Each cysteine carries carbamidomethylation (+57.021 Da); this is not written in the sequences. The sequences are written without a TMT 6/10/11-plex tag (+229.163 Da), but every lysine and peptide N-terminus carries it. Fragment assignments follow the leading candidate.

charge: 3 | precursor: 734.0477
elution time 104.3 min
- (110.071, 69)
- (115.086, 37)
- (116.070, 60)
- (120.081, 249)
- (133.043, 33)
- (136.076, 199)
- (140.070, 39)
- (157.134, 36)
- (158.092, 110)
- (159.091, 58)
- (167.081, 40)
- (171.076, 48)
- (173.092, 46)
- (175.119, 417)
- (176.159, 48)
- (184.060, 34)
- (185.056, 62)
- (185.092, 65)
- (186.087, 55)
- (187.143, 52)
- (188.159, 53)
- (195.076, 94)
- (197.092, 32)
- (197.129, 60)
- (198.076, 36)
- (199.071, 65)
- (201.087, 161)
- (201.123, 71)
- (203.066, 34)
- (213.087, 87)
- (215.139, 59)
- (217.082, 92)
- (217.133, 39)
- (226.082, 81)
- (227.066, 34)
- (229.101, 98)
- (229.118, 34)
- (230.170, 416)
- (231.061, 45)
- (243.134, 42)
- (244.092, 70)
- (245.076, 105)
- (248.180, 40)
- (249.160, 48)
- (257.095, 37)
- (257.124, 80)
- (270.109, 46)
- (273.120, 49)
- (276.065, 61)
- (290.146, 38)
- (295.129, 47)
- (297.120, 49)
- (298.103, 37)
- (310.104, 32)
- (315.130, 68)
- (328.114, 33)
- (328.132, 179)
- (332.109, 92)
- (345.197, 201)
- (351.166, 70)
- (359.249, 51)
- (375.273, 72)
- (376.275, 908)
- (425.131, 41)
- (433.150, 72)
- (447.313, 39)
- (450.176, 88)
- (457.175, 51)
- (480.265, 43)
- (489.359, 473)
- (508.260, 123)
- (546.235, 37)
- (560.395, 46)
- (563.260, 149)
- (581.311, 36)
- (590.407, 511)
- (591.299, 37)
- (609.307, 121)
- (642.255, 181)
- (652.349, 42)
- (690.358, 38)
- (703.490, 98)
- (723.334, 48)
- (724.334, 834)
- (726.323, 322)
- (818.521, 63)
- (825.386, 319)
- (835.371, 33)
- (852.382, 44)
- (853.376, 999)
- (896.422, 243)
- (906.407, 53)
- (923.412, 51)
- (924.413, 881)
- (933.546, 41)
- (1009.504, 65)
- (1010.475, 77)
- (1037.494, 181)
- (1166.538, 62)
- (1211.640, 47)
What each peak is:
- y1 +K, 376.28
- y2 +I, 489.36
- y3 +T, 590.41
- y4 +L, 703.49
- y5 +D, 818.52
- y6 +D, 933.55
- b1 +N(deam), 345.20
- b2 +Y, 508.26
- b3 +T, 609.31
- b4 +D, 724.33
- b5 +E, 853.38
- b6 +A, 924.41
- b7 +I, 1037.49
- b8 +E, 1166.54
- y1-NH3, 359.25
- b3-H2O, 591.30
- b5-H2O, 835.37
- b6-H2O, 906.41
- a2, 480.27
- a3, 581.31
- a5, 825.39
- a6, 896.42
- a7, 1009.50
- internal EA-CO, 173.09
- internal LT-CO, 187.14
- internal LT-H2O, 197.13
- internal TD-H2O, 199.07
- internal EA, 201.09
- internal DL-CO, 201.12
- internal DD-CO, 203.07
- internal LT, 215.14
- internal TD, 217.08
- internal DE-H2O, 227.07
- internal DL, 229.12
- internal DD, 231.06
- internal IE, 243.13
- internal DE, 245.08
- internal TDD, 332.11
- Imm-Y, 136.08
- whole tag, 230.17
Best candidate: N(deam)YTDEAIETDDLTIK
Estimated confidence: firm
Alternatives: none in contention
Chemical formula: C90[13C]8H156N18[15N]2O36; Calculated mass: 2199.1200 Da; Mass error: +0.6 ppm; Matched intensity: 64%; Bond coverage: 14 of 14; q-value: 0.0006; Organism: Homo sapiens; Measured neutral mass: 2199.121 Da; Order not fixed by the main ion series: none

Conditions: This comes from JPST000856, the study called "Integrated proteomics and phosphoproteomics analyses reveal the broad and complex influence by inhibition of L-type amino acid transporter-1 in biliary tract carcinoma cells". Organism(s): Homo sapiens. Conditions of this sample: strain: KKU-100; material: biliary tract cancer cells; extract: whole proteome. The peptides come from proteins digested with trypsin. Spectrometer: Q Exactive.